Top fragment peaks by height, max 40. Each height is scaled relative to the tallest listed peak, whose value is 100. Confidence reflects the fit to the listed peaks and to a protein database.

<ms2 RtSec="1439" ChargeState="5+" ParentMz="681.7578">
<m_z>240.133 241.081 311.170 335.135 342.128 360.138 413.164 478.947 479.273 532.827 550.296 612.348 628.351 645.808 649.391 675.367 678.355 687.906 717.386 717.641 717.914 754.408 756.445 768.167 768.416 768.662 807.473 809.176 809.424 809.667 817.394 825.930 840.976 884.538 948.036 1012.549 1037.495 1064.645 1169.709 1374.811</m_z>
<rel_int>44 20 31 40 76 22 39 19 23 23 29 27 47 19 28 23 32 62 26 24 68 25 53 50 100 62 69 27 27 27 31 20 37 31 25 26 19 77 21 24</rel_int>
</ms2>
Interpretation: NGYGFINRNDTKEDVFVHQTAIKKNNPRK picked at isotope +1
Conf.: likely, 80%
Observed mass: 3403.753 Da (M+1 peak)
Fragment annotation:
mz,ion
717.914,y(12)²⁺
756.445,y(6)
628.351,y(5)
335.135,b(3)
840.976,y(14)²⁺
884.538,y(7)
649.391,y(11)²⁺
1012.549,y(17)²⁺
948.036,y(16)²⁺
675.367,y(17)³⁺
1169.709,y(10)
478.947,y(12)³⁺

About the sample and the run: The origin of the sample is Homo sapiens. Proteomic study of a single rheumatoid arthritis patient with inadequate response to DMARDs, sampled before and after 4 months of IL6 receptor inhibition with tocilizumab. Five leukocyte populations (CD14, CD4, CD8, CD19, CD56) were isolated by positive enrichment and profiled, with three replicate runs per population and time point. Experimental condition: clinical group: rheumatoid arthritis; material: CD14+ monocytes; method: LC-MS/MS Q Exactive. Proteins were cut into peptides with trypsin. The experiment used HCD for fragmentation.